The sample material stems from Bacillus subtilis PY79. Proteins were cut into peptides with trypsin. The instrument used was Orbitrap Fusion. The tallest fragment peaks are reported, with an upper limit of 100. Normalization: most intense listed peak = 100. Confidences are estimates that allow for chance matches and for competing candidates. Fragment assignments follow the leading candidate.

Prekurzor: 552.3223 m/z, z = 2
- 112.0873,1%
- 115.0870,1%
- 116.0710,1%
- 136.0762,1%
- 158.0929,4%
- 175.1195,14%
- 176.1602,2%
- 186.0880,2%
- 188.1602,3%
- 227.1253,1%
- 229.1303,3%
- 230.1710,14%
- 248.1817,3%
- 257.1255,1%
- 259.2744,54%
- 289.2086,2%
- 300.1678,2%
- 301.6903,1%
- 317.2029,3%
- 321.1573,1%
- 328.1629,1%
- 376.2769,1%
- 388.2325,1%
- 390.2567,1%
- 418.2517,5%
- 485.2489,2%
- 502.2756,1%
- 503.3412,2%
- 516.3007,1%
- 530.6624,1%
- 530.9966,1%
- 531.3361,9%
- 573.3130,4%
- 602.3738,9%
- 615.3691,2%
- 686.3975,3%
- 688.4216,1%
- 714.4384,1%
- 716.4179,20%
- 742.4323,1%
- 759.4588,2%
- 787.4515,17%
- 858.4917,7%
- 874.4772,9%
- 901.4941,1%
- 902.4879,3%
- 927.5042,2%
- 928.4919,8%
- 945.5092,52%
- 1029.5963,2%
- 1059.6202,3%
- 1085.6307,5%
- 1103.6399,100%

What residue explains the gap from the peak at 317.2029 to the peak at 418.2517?
The separation is 101.0488, consistent with threonine (T) at residue mass 101.0477.

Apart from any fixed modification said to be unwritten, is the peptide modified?
Yes, a TMT 6/10/11-plex tag on the N-terminus.

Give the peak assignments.
- p, 1103.64
- b5, 716.42
- b6, 787.45
- y1, 175.12
- tag ion, 230.17
- b4, 602.37
- b3, 531.34
- b7, 858.49
- b2, 418.25
- y1-17, 158.09
- y6, 573.31
- y7, 686.40
- y2-17, 229.13
- b1, 317.20
- a3, 503.34
- y3-17, 300.17
- y5-17, 485.25
- a1, 289.21
- a6, 759.46
- y5, 502.28
- int. ANA, 257.13
- imm R-17, 112.09
- a2, 390.26
- a5, 688.42
- y4, 388.23
- int. ANAA, 328.16

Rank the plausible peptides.
- (tmt)-STIANAAAR (confidence 0.99)

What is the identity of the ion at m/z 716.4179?
m/z 716.4179, ion b5, the first 5 residues (STIAN), charge 1+.

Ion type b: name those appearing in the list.
b1, b2, b3, b4, b5, b6 and b7.

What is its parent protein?
Probable adenylyl-sulfate kinase (cysC, O34577), residues 40 to 48.

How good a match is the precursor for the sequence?
The theoretical m/z is 552.3222, which gives an error of +0.3 ppm.